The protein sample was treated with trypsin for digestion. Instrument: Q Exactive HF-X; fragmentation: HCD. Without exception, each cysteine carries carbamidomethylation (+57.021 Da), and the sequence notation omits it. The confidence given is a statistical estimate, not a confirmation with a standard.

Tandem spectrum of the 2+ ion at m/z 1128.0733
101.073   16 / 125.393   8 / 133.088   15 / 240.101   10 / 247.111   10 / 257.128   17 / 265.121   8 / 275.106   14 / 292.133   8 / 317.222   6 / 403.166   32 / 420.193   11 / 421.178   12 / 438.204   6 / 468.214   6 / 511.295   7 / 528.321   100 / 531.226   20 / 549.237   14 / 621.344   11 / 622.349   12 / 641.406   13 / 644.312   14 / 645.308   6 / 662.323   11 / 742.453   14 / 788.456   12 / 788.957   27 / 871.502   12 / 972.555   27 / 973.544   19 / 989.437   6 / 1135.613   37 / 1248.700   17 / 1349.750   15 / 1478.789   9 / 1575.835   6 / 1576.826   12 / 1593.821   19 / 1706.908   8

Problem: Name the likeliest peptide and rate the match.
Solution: EYQQLDETLYTETLPNGLK
Chance of being right: 0.99

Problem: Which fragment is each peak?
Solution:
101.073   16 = immonium Q / 125.393   8 = none / 133.088   15 = none / 240.101   10 = none / 247.111   10 = none / 257.128   17 = int. QQ / 265.121   8 = a2+ / 275.106   14 = b2-H2O+ / 292.133   8 = int. YQ / 317.222   6 = y3+ / 403.166   32 = b3-H2O+ / 420.193   11 = int. YQQ / 421.178   12 = b3+ / 438.204   6 = none / 468.214   6 = none / 511.295   7 = y5-NH3+ / 528.321   100 = y5+ / 531.226   20 = b4-H2O+ / 549.237   14 = b4+ / 621.344   11 = none / 622.349   12 = none / 641.406   13 = y6+ / 644.312   14 = b5-H2O+ / 645.308   6 = none / 662.323   11 = b5+ / 742.453   14 = y7+ / 788.456   12 = none / 788.957   27 = none / 871.502   12 = y8+ / 972.555   27 = y9+ / 973.544   19 = none / 989.437   6 = b8-H2O+ / 1135.613   37 = y10+ / 1248.700   17 = y11+ / 1349.750   15 = y12+ / 1478.789   9 = y13+ / 1575.835   6 = none / 1576.826   12 = none / 1593.821   19 = y14+ / 1706.908   8 = y15+

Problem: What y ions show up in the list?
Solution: y3, y5, y6, y7, y8, y9, y10, y11, y12, y13, y14 and y15.

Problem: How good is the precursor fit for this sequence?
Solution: Calculated m/z: 1128.0575; error: +14.0 ppm.

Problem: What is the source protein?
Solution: Pitrilysin family protein (RAK27_06500, A0AAW9K7N5, Carnobacterium maltaromaticum), residues 5 to 23.